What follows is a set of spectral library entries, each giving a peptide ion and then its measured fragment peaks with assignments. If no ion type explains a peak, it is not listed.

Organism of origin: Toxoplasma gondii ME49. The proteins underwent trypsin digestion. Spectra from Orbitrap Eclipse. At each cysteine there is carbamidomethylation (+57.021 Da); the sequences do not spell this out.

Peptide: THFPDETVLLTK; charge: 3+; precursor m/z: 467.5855
102.055 24 immonium E
110.071 29 immonium H
120.081 100 immonium F
129.102 40 y1-H2O
130.086 24 y1-NH3
147.113 43 y1
173.129 18 internal TV-CO
185.091 8 internal PD-CO
185.165 13 internal VL-CO
187.144 51 internal LT-CO
197.128 10 internal LT-H2O
199.180 27 internal LL-CO
201.124 18 internal TV
213.087 10 internal PD
213.160 16 internal VL
215.139 19 internal LT
227.176 19 internal LL
230.150 17 y2-H2O
239.114 59 b2
248.161 71 y2
361.246 38 y3
386.183 91 b3
474.330 60 y4
573.400 22 y5
598.264 13 b5
674.446 19 y6
727.307 19 b6
810.348 21 b7-H2O
Match confidence: 0.99